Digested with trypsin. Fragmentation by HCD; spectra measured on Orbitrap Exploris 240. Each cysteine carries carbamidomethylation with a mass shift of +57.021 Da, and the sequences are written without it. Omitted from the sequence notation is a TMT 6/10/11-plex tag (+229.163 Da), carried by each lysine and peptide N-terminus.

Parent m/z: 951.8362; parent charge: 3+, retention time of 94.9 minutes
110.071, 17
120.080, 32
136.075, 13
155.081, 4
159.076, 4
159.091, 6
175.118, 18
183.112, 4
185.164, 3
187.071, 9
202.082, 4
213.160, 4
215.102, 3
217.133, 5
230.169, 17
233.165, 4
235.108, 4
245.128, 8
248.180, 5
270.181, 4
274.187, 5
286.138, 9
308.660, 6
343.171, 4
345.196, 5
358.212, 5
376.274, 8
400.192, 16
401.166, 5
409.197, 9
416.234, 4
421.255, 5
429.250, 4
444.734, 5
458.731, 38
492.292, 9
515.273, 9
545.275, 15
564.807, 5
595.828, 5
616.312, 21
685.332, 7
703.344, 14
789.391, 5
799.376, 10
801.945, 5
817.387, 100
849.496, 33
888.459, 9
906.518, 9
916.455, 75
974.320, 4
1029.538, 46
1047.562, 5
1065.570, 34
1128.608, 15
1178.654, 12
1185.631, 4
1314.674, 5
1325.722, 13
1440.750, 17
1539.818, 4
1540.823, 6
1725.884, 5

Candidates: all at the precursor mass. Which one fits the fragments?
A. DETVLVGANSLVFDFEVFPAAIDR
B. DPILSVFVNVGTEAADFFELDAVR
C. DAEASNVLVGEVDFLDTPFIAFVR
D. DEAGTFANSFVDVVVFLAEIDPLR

Answer: C
Matched b and y ions stand at 4 for A, 3 for B, 22 for C and 4 for D.

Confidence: very strong, 99%
Annotated peaks:
  175.118 y1
  274.187 y2
  421.255 y3
  492.292 y4
  849.496 y7
  1065.570 y9
  1178.654 y10
  1325.722 y11
  1440.750 y12
  1539.818 y13
  1725.884 y15
  345.196 b1
  416.234 b2
  545.275 b3
  616.312 b4
  703.344 b5
  817.387 b6
  916.455 b7
  1029.538 b8
  1128.608 b9
  1185.631 b10
  1314.674 b11
  1047.562 y9-H2O
  685.332 b5-H2O
  799.376 b6-H2O
  789.391 a6
  888.459 a7
  159.076 internal AS
  185.164 internal VL-CO
  187.071 internal GE
  202.082 internal SN
  213.160 internal VL
  215.102 internal VD
  217.133 internal PF-CO
  245.128 internal PF
  270.181 internal LVG
  286.138 internal VGE
  358.212 internal PFI
  401.166 internal GEVD
  429.250 internal PFIA
  120.080 immonium F
  230.169 intact tag
  1540.823 y13 isotope